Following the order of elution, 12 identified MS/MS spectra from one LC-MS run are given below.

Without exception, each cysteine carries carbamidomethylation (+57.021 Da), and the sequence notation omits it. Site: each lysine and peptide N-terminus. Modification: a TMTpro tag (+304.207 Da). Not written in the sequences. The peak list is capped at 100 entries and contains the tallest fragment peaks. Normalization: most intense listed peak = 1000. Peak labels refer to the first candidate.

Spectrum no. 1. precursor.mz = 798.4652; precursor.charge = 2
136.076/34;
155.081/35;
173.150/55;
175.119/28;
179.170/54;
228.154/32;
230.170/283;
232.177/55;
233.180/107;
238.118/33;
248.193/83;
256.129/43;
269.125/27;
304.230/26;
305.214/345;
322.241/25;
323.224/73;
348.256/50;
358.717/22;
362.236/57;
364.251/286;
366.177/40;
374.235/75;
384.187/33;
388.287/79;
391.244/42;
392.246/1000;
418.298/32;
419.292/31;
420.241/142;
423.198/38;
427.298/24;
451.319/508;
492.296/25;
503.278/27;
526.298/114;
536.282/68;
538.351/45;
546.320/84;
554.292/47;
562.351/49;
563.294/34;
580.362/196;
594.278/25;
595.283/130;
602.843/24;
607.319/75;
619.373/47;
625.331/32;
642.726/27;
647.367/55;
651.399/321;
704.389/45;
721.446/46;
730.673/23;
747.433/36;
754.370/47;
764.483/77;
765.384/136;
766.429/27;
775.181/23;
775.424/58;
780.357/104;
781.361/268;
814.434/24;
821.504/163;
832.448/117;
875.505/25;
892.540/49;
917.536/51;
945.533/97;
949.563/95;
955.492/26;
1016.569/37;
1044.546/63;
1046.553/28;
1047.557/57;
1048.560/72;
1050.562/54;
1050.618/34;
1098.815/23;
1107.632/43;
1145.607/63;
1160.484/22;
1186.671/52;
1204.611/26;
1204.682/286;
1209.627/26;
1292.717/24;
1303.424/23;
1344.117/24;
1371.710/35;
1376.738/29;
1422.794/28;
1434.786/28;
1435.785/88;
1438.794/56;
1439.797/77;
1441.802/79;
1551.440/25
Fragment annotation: 451.319 is y1 +K; 580.362 is y2 +E; 651.399 is y3 +A; 764.483 is y4 +L; 821.504 is y5 +G; 892.540 is y6 +A; 949.563 is y7 +G; 1050.618 is y8 +T; 1107.632 is y9 +G; 1204.682 is y10 +P; 602.843 is y10++; 392.246 is b1 +S; 546.320 is b3 +PG; 647.367 is b4 +T; 704.389 is b5 +G; 775.424 is b6 +A; 832.448 is b7 +G; 945.533 is b8 +L; 1016.569 is b9 +A; 1145.607 is b10 +E; 562.351 is y2-H2O; 1186.671 is y10-H2O; 814.434 is b7-H2O; 364.251 is a1; 619.373 is a4; 747.433 is a6; 917.536 is a8; 155.081 is PG internal; 238.118 is PGT-H2O internal; 256.129 is PGT internal; 384.187 is PGTGA internal; 305.214 is intact tag
Candidate: SPGTGAGLAEK
Posterior probability: 99%
Precursor mass error: -1.1 ppm | Bonds covered: 10 of 10

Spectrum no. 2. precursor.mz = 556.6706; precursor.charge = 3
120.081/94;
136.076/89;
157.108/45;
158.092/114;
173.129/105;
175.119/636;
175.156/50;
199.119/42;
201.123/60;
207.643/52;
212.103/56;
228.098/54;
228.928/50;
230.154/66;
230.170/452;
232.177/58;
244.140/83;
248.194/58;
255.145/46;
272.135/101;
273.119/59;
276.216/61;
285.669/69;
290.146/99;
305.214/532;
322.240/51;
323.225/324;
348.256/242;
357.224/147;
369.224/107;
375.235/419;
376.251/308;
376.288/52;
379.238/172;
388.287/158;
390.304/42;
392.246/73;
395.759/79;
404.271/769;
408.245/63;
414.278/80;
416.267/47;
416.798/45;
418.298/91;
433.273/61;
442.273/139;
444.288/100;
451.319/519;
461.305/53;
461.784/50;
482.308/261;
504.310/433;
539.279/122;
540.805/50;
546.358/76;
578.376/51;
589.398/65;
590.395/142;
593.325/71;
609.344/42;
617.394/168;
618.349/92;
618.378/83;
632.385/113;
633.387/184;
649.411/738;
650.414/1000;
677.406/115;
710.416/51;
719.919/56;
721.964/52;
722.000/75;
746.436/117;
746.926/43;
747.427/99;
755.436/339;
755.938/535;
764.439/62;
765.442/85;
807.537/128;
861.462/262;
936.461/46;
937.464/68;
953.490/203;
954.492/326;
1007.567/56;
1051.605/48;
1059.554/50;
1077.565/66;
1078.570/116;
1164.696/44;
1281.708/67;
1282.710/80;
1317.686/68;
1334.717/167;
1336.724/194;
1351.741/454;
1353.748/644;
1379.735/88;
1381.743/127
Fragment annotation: 451.319 is y1 +K; 807.537 is y4 +SLR; 404.271 is y4++; 461.784 is y5++ +D; 1051.605 is y6 +E; 1164.696 is y7 +I; 376.251 is b1 +A; 504.310 is b2 +Q; 617.394 is b3 +I; 746.436 is b4 +E; 861.462 is b5 +D; 609.344 is b8++ +SLR; 590.395 is y2-NH3; 395.759 is y4-NH3++; 348.256 is a1; 589.398 is a3; 357.224 is SLR internal; 305.214 is intact tag
Candidate: AQIEDSLRK
Posterior probability: 98%
Precursor mass error: +2.2 ppm | Bonds covered: 6 of 8

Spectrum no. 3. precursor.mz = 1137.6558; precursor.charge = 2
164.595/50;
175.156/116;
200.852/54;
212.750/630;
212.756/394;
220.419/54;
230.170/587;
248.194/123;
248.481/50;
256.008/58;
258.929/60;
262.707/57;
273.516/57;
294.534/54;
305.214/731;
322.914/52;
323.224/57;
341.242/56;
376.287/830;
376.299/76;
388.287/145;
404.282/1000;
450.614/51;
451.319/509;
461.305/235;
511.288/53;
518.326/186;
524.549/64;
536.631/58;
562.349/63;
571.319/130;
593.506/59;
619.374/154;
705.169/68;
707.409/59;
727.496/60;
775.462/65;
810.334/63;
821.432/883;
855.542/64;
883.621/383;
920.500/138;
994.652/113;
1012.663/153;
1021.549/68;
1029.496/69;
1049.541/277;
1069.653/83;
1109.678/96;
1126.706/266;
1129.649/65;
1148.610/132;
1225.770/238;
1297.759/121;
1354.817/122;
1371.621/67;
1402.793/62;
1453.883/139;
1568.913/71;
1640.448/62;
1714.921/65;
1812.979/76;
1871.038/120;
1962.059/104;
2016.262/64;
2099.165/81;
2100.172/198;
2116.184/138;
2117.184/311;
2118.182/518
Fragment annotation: 451.319 is y1 +K; 883.621 is y2 +K; 1012.663 is y3 +E; 1126.706 is y4 +N; 1225.770 is y5 +V; 1354.817 is y6 +E; 1453.883 is y7 +V; 1568.913 is y8 +D; 1871.038 is y12; 404.282 is b1 +V; 461.305 is b2 +G; 518.326 is b3 +G; 619.374 is b4 +T; 821.432 is b6 +SD; 920.500 is b7 +V; 1049.541 is b8 +E; 1148.610 is b9 +V; 994.652 is y3-H2O; 1109.678 is y4-NH3; 376.287 is a1; 1021.549 is a8; 562.349 is EK internal; 775.462 is VNEK internal; 305.214 is intact tag
Candidate: VGGTSDVEVNEKK
Posterior probability: 99%
Precursor mass error: -3.4 ppm | Bonds covered: 12 of 12

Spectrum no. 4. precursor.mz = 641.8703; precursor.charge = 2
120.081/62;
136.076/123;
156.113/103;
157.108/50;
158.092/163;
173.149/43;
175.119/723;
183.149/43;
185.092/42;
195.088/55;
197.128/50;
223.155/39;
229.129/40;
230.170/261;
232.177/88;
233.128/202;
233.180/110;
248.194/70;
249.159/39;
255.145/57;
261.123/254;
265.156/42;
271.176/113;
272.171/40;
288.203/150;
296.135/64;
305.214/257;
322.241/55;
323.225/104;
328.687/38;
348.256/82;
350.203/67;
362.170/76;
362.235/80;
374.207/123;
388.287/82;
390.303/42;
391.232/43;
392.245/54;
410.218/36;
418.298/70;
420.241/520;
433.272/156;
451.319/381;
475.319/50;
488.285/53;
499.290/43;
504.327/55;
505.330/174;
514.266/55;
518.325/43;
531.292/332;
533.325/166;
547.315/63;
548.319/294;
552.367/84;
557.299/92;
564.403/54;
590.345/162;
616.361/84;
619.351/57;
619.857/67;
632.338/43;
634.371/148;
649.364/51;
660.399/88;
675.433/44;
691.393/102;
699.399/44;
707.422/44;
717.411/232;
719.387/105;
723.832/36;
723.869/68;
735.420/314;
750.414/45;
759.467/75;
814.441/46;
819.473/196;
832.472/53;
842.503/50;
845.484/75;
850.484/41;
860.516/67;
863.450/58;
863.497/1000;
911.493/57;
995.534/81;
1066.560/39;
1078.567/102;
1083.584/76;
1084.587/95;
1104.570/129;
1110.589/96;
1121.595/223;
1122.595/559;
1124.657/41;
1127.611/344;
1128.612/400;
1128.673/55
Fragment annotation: 175.119 is y1 +R; 288.203 is y2 +I; 548.319 is y4 +PY; 649.364 is y5 +T; 750.414 is y6 +T; 863.497 is y7 +L; 420.241 is b1 +D; 533.325 is b2 +L; 634.371 is b3 +T; 735.420 is b4 +T; 832.472 is b5 +P; 995.534 is b6 +Y; 157.108 is y1-H2O; 158.092 is y1-NH3; 271.176 is y2-NH3; 531.292 is y4-NH3; 632.338 is y5-NH3; 845.484 is y7-H2O; 616.361 is b3-H2O; 717.411 is b4-H2O; 392.245 is a1; 505.330 is a2; 707.422 is a4; 362.170 is TPY internal; 374.207 is PYI internal; 136.076 is Y immonium; 305.214 is intact tag
Candidate: DLTTPYIR
Posterior probability: 99%
Precursor mass error: +0.5 ppm | Bonds covered: 7 of 7

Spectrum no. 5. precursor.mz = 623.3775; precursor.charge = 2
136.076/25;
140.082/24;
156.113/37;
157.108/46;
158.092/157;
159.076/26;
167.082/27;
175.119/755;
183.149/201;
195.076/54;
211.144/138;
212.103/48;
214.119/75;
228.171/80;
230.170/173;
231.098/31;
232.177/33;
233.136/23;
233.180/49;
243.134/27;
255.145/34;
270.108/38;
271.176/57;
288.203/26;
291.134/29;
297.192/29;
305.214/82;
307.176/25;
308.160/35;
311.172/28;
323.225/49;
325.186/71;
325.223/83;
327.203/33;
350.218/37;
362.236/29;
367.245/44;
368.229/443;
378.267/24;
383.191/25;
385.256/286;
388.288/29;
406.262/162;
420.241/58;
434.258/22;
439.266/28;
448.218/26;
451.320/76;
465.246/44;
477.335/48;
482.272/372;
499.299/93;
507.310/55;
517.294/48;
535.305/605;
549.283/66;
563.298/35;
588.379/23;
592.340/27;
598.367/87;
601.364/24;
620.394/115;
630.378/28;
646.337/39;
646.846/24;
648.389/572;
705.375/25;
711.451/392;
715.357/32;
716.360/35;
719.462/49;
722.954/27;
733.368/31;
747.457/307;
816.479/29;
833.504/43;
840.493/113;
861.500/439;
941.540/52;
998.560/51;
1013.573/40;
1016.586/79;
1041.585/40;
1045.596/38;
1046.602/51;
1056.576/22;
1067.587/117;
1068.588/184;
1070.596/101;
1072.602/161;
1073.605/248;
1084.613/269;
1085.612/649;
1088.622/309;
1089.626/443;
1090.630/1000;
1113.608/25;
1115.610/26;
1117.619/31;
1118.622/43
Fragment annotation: 175.119 is y1 +R; 288.203 is y2 +L; 385.256 is y3 +P; 499.299 is y4 +N; 598.367 is y5 +V; 711.451 is y6 +I; 840.493 is y7 +E; 406.262 is b1 +T; 535.305 is b2 +E; 648.389 is b3 +I; 747.457 is b4 +V; 861.500 is b5 +N; 157.108 is y1-H2O; 158.092 is y1-NH3; 271.176 is y2-NH3; 367.245 is y3-H2O; 368.229 is y3-NH3; 482.272 is y4-NH3; 517.294 is b2-H2O; 630.378 is b3-H2O; 378.267 is a1; 507.310 is a2; 620.394 is a3; 719.462 is a4; 833.504 is a5; 183.149 is PL-CO internal; 211.144 is PL internal; 212.103 is NP internal; 214.119 is VN internal; 243.134 is EI internal; 311.172 is VNP internal; 325.186 is NPL internal; 327.203 is IVN internal; 305.214 is intact tag
Candidate: TEIVNPLR
Posterior probability: 99%
Precursor mass error: -0.7 ppm | Bonds covered: 7 of 7

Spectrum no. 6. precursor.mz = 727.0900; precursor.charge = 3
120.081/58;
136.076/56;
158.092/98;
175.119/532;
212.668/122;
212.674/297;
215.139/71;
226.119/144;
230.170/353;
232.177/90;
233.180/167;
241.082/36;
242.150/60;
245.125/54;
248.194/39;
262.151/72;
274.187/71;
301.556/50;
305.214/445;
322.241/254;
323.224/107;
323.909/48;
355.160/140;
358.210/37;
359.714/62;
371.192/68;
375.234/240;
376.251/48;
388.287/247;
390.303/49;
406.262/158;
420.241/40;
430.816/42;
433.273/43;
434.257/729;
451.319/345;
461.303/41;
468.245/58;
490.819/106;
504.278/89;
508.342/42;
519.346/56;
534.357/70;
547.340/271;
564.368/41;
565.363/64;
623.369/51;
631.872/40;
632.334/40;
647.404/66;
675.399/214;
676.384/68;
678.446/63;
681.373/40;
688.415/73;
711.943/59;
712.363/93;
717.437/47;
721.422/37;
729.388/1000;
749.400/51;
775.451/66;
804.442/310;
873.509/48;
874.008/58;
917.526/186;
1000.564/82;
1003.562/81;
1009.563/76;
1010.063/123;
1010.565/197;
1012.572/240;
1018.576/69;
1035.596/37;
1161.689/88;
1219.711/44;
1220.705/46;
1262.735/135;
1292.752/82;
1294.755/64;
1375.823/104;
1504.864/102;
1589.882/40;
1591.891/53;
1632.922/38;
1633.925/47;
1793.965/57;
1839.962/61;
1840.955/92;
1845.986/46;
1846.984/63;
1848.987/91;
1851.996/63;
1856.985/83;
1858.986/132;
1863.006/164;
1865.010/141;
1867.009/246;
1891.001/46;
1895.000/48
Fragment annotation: 175.119 is y1 +R; 262.151 is y2 +S; 375.234 is y3 +L; 504.278 is y4 +E; 632.334 is y5 +Q; 729.388 is y6 +P; 1161.689 is y7 +K; 1262.735 is y8 +T; 631.872 is y8++; 1375.823 is y9 +L; 688.415 is y9++; 1504.864 is y10 +E; 1632.922 is y11 +Q; 873.509 is y12++ +L; 434.257 is b1 +E; 547.340 is b2 +L; 675.399 is b3 +Q; 804.442 is b4 +E; 917.526 is b5 +L; 1018.576 is b6 +T; 158.092 is y1-NH3; 245.125 is y2-NH3; 358.210 is y3-NH3; 712.363 is y6-NH3; 1000.564 is b6-H2O; 406.262 is a1; 519.346 is a2; 647.404 is a3; 215.139 is LT internal; 226.119 is PQ internal; 242.150 is LQ internal; 355.160 is PQE internal; 371.192 is LQE internal; 468.245 is PQEL internal; 534.357 is TK internal; 305.214 is intact tag; 874.008 is y12++ isotope; 1633.925 is y11 isotope
Candidate: ELQELTKPQELSR
Posterior probability: 99%
Precursor mass error: -1.1 ppm | Bonds covered: 12 of 12

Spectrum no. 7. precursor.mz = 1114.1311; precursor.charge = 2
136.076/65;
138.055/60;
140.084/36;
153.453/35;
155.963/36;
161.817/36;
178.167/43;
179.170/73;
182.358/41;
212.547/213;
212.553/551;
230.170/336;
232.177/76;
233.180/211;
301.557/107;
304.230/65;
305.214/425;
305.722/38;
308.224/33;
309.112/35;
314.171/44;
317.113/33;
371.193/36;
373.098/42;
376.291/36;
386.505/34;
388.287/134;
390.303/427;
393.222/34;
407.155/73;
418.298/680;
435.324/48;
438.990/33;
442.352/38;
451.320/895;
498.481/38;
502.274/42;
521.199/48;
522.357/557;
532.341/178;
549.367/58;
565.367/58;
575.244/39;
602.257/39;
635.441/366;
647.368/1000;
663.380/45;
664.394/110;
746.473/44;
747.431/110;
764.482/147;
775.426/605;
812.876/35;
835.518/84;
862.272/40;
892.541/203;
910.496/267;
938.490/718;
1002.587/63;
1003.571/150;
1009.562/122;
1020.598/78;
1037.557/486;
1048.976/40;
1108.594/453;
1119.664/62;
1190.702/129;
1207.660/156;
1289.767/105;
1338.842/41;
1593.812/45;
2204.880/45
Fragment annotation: 451.320 is y1 +K; 522.357 is y2 +A; 635.441 is y3 +L; 764.482 is y4 +E; 835.518 is y5 +A; 892.541 is y6 +G; 1020.598 is y7 +Q; 1119.664 is y8 +V; 1190.702 is y9 +A; 1289.767 is y10 +V; 418.298 is b1 +I; 532.341 is b2 +N; 647.368 is b3 +D; 775.426 is b4 +Q; 938.490 is b5 +Y; 1037.557 is b6 +V; 1108.594 is b7 +A; 1207.660 is b8 +V; 746.473 is y4-H2O; 1002.587 is y7-H2O; 1003.571 is y7-NH3; 390.303 is a1; 747.431 is a4; 910.496 is a5; 1009.562 is a6; 314.171 is AEL internal; 371.193 is GAEL internal; 407.155 is DQY internal; 521.199 is NDQY internal; 136.076 is Y immonium; 305.214 is intact tag
Candidate: INDQYVAVQGAELAK
Posterior probability: 99%
Precursor mass error: -1.3 ppm | Bonds covered: 14 of 14

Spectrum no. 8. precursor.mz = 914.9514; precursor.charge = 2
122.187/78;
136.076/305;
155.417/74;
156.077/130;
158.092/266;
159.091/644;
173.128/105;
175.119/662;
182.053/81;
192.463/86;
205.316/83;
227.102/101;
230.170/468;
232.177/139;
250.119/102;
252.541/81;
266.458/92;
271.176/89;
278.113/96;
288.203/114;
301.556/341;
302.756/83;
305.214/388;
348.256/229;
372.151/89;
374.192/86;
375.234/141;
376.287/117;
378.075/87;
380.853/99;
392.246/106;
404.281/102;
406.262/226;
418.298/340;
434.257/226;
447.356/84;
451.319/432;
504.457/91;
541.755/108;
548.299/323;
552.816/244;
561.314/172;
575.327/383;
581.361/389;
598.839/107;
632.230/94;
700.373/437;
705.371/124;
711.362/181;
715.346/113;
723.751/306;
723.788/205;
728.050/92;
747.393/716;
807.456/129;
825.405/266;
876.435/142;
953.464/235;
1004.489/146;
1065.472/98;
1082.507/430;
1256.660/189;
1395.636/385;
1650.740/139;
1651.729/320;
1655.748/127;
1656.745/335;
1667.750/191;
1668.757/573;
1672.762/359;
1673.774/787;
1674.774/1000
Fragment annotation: 175.119 is y1 +R; 288.203 is y2 +L; 375.234 is y3 +S; 561.314 is y4 +W; 747.393 is y5 +W; 876.435 is y6 +E; 1004.489 is y7 +Q; 1395.636 is y10 +NYN; 434.257 is b1 +E; 548.299 is b2 +N; 711.362 is b3 +Y; 825.405 is b4 +N; 953.464 is b5 +Q; 1082.507 is b6 +E; 158.092 is y1-NH3; 271.176 is y2-NH3; 1065.472 is b6-NH3; 406.262 is a1; 372.151 is NQE internal; 136.076 is Y immonium; 159.091 is W immonium; 305.214 is intact tag
Candidate: ENYNQEWWSLR
Posterior probability: 99%
Precursor mass error: +1.0 ppm | Bonds covered: 10 of 10

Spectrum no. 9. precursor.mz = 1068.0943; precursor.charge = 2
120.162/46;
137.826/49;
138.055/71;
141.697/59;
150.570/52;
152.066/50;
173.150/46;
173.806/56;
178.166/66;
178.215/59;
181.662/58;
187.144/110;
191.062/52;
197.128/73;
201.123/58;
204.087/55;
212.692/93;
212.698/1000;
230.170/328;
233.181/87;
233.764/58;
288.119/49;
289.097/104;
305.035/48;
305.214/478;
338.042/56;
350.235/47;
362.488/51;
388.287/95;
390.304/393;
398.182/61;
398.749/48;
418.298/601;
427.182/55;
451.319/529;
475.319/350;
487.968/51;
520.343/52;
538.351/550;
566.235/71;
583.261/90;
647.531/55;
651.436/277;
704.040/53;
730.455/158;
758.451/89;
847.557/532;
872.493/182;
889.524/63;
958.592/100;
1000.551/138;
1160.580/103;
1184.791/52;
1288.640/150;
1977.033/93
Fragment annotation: 451.319 is y1 +K; 538.351 is y2 +S; 651.436 is y3 +I; 847.557 is y5 +PV; 418.298 is b1 +L; 475.319 is b2 +G; 758.451 is b4 +PW; 872.493 is b5 +N; 1000.551 is b6 +Q; 1160.580 is b7 +C; 1288.640 is b8 +Q; 520.343 is y2-H2O; 958.592 is y6-NH3; 390.304 is a1; 730.455 is a4; 197.128 is PV internal; 201.123 is IS internal; 289.097 is QC internal; 398.182 is PWN internal; 305.214 is intact tag
Candidate: LGPWNQCQPVISK
Posterior probability: 99%
Precursor mass error: -5.3 ppm | Bonds covered: 10 of 12

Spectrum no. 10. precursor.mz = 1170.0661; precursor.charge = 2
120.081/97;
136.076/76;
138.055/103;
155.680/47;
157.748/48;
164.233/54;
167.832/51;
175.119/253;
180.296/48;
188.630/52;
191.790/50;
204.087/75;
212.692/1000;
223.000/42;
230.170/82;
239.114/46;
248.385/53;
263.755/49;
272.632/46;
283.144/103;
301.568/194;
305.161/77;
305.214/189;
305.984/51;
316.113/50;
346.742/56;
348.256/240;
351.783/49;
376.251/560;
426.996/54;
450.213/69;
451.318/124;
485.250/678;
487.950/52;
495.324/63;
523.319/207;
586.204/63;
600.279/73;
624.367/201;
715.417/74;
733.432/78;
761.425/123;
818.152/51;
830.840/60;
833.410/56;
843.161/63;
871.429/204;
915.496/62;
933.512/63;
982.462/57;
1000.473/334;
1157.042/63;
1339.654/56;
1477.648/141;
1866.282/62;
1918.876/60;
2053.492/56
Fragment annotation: 175.119 is y1 +R; 485.250 is y3 +YF; 600.279 is y4 +D; 871.429 is y7 +AIS; 1000.473 is y8 +E; 1477.648 is y12; 376.251 is b1 +A; 523.319 is b2 +F; 624.367 is b3 +T; 761.425 is b4 +H; 933.512 is b6 +TA; 1339.654 is b9 +QYD; 305.161 is y2-NH3; 915.496 is b6-H2O; 348.256 is a1; 495.324 is a2; 733.432 is a4; 239.114 is TH internal; 316.113 is DEA internal; 120.081 is F immonium; 136.076 is Y immonium; 305.214 is intact tag
Candidate: AFTHTAQYDEAISDYFR
Posterior probability: 99%
Precursor mass error: -0.6 ppm | Bonds covered: 11 of 16

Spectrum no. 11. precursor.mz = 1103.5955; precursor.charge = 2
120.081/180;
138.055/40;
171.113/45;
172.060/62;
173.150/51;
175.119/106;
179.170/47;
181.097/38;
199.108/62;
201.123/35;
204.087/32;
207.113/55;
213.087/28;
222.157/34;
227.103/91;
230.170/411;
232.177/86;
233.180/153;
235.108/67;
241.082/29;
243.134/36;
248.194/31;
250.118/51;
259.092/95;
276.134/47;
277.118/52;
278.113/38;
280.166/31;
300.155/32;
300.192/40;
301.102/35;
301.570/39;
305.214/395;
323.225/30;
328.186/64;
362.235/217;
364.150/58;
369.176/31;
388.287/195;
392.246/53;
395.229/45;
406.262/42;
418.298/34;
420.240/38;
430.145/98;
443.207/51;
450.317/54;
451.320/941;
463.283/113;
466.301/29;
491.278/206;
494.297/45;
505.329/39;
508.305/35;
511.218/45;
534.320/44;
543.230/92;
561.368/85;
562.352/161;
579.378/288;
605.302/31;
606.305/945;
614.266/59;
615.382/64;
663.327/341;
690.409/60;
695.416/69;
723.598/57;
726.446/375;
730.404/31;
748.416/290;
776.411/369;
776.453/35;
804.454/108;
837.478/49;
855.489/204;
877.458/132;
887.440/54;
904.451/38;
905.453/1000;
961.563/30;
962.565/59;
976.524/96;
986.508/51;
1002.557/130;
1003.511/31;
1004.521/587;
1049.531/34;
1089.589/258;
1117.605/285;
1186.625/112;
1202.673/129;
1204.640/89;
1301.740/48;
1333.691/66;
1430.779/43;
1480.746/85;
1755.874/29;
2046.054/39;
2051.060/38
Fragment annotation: 451.320 is y1 +K; 579.378 is y2 +Q; 726.446 is y3 +F; 855.489 is y4 +E; 1002.557 is y5 +F; 1089.589 is y6 +S; 1202.673 is y7 +L; 1301.740 is y8 +V; 1430.779 is y9 +E; 362.235 is b1 +G; 491.278 is b2 +E; 606.305 is b3 +D; 663.327 is b4 +G; 776.411 is b5 +L; 905.453 is b6 +E; 1004.521 is b7 +V; 1117.605 is b8 +L; 1204.640 is b9 +S; 1480.746 is b11 +FE; 1755.874 is b13 +FQ; 561.368 is y2-H2O; 562.352 is y2-NH3; 837.478 is y4-H2O; 887.440 is b6-H2O; 986.508 is b7-H2O; 1186.625 is b9-H2O; 1333.691 is b10-H2O; 463.283 is a2; 748.416 is a5; 877.458 is a6; 976.524 is a7; 171.113 is GL internal; 201.123 is LS internal; 207.113 is SF-CO internal; 235.108 is SF internal; 243.134 is LE internal; 276.134 is FQ internal; 277.118 is FE internal; 300.155 is GLE internal; 300.192 is VLS internal; 364.150 is SFE internal; 511.218 is SFEF internal; 120.081 is F immonium; 305.214 is intact tag
Candidate: GEDGLEVLSFEFQK
Posterior probability: 99%
Precursor mass error: -2.3 ppm | Bonds covered: 13 of 13

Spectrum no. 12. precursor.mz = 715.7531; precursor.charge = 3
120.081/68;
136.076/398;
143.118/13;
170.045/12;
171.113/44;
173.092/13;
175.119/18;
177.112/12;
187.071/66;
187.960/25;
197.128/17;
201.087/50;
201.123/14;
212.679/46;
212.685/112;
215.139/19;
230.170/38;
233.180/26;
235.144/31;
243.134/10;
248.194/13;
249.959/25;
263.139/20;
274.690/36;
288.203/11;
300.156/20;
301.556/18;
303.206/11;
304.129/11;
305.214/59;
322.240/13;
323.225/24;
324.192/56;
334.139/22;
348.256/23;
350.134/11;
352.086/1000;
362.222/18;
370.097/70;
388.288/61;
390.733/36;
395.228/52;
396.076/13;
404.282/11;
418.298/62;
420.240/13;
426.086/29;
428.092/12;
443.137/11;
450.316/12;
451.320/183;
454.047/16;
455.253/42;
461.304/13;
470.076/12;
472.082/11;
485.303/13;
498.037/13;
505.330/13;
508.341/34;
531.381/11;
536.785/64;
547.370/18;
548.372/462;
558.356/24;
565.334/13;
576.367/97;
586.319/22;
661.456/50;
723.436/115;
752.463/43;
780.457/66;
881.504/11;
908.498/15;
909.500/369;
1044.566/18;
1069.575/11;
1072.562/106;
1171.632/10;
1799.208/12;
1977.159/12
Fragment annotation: 451.320 is y1 +K; 548.372 is y2 +P; 274.690 is y2++; 661.456 is y3 +L; 418.298 is b1 +L; 505.330 is b2 +S; 576.367 is b3 +A; 723.436 is b4 +F; 780.457 is b5 +G; 909.500 is b6 +E; 1072.562 is b7 +Y; 1171.632 is b8 +V; 558.356 is b3-H2O; 752.463 is a5; 881.504 is a6; 1044.566 is a7; 143.118 is VA-CO internal; 171.113 is VA internal; 173.092 is AE-CO internal; 187.071 is GE internal; 201.087 is AE internal; 215.139 is EI-CO internal; 235.144 is YV-CO internal; 243.134 is EI internal; 263.139 is YV internal; 300.156 is VAE internal; 334.139 is FGE internal; 350.134 is GEY internal; 120.081 is F immonium; 136.076 is Y immonium; 305.214 is intact tag
Candidate: LSAFGEYVAEILPK
Posterior probability: 99%
Precursor mass error: -0.2 ppm | Bonds covered: 11 of 13

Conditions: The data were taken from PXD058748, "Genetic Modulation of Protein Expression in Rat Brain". Sample origin: Rattus norvegicus. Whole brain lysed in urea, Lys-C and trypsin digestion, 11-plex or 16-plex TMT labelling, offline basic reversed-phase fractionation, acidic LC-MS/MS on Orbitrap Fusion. Sample conditions: material: whole brain. Peptides were produced with trypsin as the protease. The fragmentation method was HCD, and the measurements were made on Orbitrap Fusion.